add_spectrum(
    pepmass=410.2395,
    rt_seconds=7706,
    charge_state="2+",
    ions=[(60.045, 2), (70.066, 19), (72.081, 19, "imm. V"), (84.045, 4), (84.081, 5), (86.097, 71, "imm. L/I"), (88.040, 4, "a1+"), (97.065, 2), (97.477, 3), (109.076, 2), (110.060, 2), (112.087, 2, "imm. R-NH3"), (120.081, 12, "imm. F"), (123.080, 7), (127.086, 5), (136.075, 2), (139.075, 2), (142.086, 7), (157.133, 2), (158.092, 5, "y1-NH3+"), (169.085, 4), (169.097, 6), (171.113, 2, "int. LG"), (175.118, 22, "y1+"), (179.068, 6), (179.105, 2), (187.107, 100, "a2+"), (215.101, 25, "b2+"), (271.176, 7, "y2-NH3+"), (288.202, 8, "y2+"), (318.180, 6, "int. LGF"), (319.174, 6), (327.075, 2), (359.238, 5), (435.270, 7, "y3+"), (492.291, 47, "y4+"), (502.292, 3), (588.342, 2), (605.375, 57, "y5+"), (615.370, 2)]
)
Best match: DVLGFLR
Reliability: 0.99
Modified residues: none; Chemical formula: C38H62N10O10; Calculated mass: 818.4650 Da; Observed mass: 818.464 Da; Order not fixed by the main ion series: D1-V2

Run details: In terms of species, the sample is from Mus musculus. Proximity-labeled proteins enriched, separated by gel; gel slices reduced (DTT), alkylated (iodoacetamide), trypsin-digested in-gel, peptides extracted with 80% ACN/0.1% TFA; LC-MS/MS on Q Exactive. The peptides result from digestion with trypsin. Peptides were fragmented with HCD and the spectra were recorded on Q Exactive.